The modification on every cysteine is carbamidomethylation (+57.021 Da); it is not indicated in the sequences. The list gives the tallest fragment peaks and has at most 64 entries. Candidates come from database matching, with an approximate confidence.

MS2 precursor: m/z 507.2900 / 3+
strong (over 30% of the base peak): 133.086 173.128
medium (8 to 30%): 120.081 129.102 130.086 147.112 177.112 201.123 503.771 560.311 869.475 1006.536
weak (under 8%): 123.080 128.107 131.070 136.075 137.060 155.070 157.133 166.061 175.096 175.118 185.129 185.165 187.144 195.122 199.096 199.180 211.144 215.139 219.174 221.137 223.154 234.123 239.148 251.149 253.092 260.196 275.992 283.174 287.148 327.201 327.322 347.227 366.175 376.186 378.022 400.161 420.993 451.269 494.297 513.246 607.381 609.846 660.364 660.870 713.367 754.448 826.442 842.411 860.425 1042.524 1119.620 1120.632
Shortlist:
#1 SLTVIHDFLFSLK | very likely, 90%
Modifications: none
Formula: C73H114N16O19
Mass error: +2.3 ppm
Intensity explained: 65%
Organism: Homo sapiens
Measured neutral mass: 1518.848 Da
Order taken from the database: S1-L2
Fragment annotation:
mz,ion
147.11,y1 +K
260.20,y2 +L
347.23,y3 +S
494.30,y4 +F
607.38,y5 +L
754.45,y6 +F
869.48,y7 +D
1006.54,y8 +H
503.77,y8++
1119.62,y9 +I
560.31,y9++
609.85,y10++ +V
660.36,y11++ +T
201.12,b2 +SL
129.10,y1-H2O
130.09,y1-NH3
173.13,a2
187.14,internal-LT-CO
215.14,internal-LT
223.15,internal-IH-CO
251.15,internal-IH
253.09,internal-HD
366.18,internal-IHD
376.19,internal-DFL
400.16,internal-HDF
513.25,internal-IHDF
120.08,immonium F
660.87,y11++ M+1
1120.63,y9 M+1

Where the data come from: Sample: Homo sapiens. The sample: run type: fraction series; strain: HEK293; material: cells; dose: 250 µg peptide; fraction: 06. Peptides were fragmented with HCD.